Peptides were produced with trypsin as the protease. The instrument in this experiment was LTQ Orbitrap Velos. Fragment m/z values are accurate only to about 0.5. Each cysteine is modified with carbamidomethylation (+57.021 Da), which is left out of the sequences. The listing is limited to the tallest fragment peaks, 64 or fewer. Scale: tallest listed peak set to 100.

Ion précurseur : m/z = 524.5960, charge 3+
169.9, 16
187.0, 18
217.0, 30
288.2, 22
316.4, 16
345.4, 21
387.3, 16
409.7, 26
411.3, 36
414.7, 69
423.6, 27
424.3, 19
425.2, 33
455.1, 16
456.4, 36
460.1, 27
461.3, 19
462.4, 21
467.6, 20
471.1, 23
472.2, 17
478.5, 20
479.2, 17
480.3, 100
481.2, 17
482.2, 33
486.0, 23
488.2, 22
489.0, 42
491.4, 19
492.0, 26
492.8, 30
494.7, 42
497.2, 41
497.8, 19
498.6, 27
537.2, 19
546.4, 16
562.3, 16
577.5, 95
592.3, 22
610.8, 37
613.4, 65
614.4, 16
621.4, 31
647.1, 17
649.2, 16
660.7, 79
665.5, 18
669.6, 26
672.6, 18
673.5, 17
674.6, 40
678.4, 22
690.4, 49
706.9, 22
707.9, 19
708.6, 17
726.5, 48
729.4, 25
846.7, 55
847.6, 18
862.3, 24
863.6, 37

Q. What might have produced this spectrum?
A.
1) SEVALCSVLSTYSR, 99%

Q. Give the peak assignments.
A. {"480.3": "b9++", "613.4": "y5", "846.7": "b8", "690.4": "b13-H2O++", "726.5": "y6", "425.2": "y3", "678.4": "y12++", "288.2": "a3", "537.2": "y9++", "847.6": "b8 M+1", "316.4": "b3", "387.3": "b4", "614.4": "y5 M+1"}

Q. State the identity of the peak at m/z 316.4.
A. Identity of m/z 316.4: b3 - the first 3 residues (SEV), charge 1+.

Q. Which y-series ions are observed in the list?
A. y3, y5, y6, y9 and y12.

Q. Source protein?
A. Mucin-5B (MUC5B, Q98UI9), residues 630 to 643; the same sequence is also encoded elsewhere (other genes: 1).

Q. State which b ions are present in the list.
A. b3, b4, b8 and b9.